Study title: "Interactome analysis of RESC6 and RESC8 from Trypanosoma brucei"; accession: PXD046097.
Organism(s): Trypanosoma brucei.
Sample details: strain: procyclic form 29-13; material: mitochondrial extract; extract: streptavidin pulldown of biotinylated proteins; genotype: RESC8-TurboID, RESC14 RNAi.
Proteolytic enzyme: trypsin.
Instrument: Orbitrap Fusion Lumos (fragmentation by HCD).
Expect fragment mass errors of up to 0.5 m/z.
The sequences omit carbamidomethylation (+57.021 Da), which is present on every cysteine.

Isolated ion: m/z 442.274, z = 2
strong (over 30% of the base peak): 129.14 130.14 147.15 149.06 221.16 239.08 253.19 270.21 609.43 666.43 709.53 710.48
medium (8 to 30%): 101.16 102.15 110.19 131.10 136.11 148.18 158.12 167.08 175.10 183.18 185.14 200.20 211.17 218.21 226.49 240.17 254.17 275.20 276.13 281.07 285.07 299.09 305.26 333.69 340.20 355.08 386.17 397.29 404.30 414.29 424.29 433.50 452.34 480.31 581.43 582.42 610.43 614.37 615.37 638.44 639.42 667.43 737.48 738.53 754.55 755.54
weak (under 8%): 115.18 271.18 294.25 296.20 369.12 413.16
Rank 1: IRPLEGAK [very strong]
Elemental formula: C39H70N12O11 | Monoisotopic mass: 882.5287 Da | Intensity explained: 42% | Protein: 3-beta hydroxysteroid dehydrogenase/isomerase domain-containing protein (Tb10.05.0070, Q388N6) | Location: 464-471 | Species: Trypanosoma brucei | Precursor neutral mass: 882.533 Da | Order taken from the database: I1-R2, P3-L4
What each peak is: 129.14 (y1-H2O) | 147.15 (y1) | 200.20 (y2-H2O) | 218.21 (y2) | 253.19 (b2-NH3) | 270.21 (b2) | 275.20 (y3) | 296.20 (b5-H2O++) | 369.12 (b7++) | 404.30 (y4) | 433.50 (precursor-H2O++) | 480.31 (b4) | 609.43 (b5) | 610.43 (b5 M+1) | 614.37 (y6) | 615.37 (y6 M+1) | 666.43 (b6) | 667.43 (b6 M+1) | 737.48 (b7) | 738.53 (b7 M+1)